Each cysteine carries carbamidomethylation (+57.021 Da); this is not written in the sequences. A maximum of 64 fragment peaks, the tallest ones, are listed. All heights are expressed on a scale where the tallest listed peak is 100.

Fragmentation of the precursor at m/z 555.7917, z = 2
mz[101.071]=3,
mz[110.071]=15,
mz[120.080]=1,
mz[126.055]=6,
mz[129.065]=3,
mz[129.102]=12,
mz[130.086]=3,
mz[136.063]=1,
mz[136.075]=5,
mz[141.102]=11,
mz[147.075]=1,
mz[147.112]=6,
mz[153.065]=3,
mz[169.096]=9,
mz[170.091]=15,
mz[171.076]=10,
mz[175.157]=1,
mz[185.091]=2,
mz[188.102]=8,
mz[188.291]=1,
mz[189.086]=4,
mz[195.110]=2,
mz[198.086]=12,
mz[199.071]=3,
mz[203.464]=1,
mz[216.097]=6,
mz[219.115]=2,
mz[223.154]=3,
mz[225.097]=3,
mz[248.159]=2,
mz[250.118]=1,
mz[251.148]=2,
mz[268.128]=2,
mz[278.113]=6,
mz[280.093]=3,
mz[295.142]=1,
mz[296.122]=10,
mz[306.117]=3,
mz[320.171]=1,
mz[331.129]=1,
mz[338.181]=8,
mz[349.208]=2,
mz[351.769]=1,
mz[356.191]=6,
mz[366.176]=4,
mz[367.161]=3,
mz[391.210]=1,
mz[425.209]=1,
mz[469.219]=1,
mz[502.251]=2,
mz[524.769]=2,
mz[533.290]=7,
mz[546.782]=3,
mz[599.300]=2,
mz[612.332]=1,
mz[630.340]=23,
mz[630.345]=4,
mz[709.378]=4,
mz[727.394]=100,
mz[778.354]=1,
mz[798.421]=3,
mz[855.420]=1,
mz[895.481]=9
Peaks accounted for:
ion	m/z
y7	727.394
b2-18	198.086
y1-18	129.102
int. PA-28	141.102
int. ST-18	171.076
b3-17	296.122
int. PA	169.096
y9	895.481
a2	188.102
y5	533.290
b2	216.097
y1	147.112
int. ST	189.086
y6	630.345
b4-18	366.176
y7-18	709.378
y1-17	130.086
b2-17	199.071
b4-17	367.161
parent-18^2	546.782
a1	101.071
y2	248.159
int. SP	185.091
y3	349.208
int. PP	195.110
y6-18	612.332
y8-17^2	391.210
b3-18	295.142
Top candidate: QSPAPPPSTTK (0.99)
Theoretical neutral mass: 1109.5717 Da
Precursor error: -2.6 ppm
Share of listed intensity explained: 64%
Bond coverage: 7 of 10
Measured neutral mass: 1109.569 Da
Stretches of unproven order: Q1-S2, P3-A4, P7-S8

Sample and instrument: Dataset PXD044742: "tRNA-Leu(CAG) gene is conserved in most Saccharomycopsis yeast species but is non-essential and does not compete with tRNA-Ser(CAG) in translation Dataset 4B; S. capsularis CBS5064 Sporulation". The sample derives from Saccharomycopsis capsularis. Conditions of this sample: strain: CBS 5064; material: cells; treatment: sporulation conditions; medium: YM agar; time: 24 days at 25 °C. Enzymatic digestion was performed using trypsin. MS instrument: Q Exactive. The software merged each recognised isotope cluster into one peak at charge 1.